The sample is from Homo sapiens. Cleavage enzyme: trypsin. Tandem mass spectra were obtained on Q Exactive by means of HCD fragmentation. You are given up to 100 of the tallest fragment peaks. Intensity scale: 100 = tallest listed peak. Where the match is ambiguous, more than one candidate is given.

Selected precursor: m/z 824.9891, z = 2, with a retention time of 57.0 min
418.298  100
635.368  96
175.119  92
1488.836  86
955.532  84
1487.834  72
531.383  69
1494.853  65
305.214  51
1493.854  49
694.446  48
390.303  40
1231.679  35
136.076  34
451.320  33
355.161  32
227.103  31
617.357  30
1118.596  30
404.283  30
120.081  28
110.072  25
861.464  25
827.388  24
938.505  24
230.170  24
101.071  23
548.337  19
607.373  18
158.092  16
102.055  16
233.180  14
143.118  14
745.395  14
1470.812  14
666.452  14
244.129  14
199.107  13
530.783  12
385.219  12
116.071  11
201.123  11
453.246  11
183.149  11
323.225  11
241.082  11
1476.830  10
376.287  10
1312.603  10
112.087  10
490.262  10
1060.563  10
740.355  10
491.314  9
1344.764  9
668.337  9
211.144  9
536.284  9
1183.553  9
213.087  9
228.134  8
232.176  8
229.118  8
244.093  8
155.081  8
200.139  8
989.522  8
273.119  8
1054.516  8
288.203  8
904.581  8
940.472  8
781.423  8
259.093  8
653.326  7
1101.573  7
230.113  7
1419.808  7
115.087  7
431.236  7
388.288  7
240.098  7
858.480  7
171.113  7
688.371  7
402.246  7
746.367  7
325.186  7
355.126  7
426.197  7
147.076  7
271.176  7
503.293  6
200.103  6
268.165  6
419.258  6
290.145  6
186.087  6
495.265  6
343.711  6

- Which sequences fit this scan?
  #1 [TMTpro]-LLYPLGGQTNLR (confident)

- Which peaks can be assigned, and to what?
  101.071: Q immonium | 112.087: R-NH3 immonium | 136.076: Y immonium | 158.092: y1-NH3 | 175.119: y1 | 228.134: int(LGG) | 268.165: int(PLG) | 271.176: y2-NH3 | 288.203: y2 | 305.214: whole tag | 325.186: int(PLGG) | 385.219: y3-NH3 | 390.303: a1 | 402.246: y3 | 418.298: b1 | 453.246: int(PLGGQ) | 503.293: y4 | 531.383: b2 | 666.452: a3 | 688.371: y6 | 694.446: b3 | 745.395: y7 | 858.480: y8 | 904.581: b5 | 938.505: y9-NH3 | 955.532: y9 | 1101.573: y10-NH3 | 1118.596: y10 | 1231.679: y11

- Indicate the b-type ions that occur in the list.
  b1, b2, b3 and b5.